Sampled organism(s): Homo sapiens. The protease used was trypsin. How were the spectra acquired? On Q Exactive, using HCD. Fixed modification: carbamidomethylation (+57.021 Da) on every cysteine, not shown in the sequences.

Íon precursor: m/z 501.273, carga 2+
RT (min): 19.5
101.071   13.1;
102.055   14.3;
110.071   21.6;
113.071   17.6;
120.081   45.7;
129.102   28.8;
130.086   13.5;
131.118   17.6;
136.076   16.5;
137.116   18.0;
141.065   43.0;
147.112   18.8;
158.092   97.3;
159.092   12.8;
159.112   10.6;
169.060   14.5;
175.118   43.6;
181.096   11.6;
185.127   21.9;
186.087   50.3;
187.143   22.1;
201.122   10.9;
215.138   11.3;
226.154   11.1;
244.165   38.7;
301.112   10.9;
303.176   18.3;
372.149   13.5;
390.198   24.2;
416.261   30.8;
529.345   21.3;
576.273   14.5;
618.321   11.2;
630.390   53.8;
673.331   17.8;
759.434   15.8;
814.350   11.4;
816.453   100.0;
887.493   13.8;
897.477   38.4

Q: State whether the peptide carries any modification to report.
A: No, none to report.

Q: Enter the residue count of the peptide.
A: Peptide length = 9 residues.

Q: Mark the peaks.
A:
y1	175.118
y2	303.176
y3	416.261
y4	529.345
y5	630.390
y6	759.434
y7	816.453
y8	887.493
b2	186.087
b4	372.149
b2-NH3	169.060
a2	158.092
TL-CO internal	187.143
TL internal	215.138
imm(Q)	101.071
imm(E)	102.055

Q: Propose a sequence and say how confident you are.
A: NAGETLLQR - 0.99

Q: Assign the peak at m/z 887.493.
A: It is y8 at m/z 887.493: the last 8 residues (AGETLLQR), charge 1+.

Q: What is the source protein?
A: BCL-6 corepressor-like protein 1 (BCORL1, Q5H9F3), residues 1494 to 1502 (shared; other genes: 1).

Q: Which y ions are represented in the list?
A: y1, y2, y3, y4, y5, y6, y7 and y8.

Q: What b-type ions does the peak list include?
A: b2 and b4.